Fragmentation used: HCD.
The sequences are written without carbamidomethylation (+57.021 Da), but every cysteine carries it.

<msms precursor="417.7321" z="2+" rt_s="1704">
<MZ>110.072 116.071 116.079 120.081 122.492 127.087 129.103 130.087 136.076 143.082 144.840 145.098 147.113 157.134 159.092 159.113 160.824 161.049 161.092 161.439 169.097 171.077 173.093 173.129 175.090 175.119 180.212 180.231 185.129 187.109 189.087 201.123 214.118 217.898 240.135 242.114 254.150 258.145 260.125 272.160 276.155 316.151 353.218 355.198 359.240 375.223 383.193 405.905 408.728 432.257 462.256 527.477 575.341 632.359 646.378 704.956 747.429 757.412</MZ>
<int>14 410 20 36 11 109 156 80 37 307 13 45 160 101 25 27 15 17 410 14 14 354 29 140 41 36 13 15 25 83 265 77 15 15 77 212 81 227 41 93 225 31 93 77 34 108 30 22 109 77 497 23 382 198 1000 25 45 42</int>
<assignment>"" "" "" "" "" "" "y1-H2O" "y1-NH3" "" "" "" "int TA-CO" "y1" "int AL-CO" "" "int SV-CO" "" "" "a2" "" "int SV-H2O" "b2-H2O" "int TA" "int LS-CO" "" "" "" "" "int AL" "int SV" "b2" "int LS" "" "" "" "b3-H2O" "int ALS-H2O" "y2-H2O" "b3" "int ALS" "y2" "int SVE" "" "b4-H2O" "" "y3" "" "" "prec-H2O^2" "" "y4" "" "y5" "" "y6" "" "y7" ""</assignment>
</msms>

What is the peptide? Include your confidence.
STALSVEK
Probability correct: 99%
Runners-up: nothing close

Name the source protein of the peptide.
Splicing factor 45 (RBM17, Q96I25), residues 262 to 269.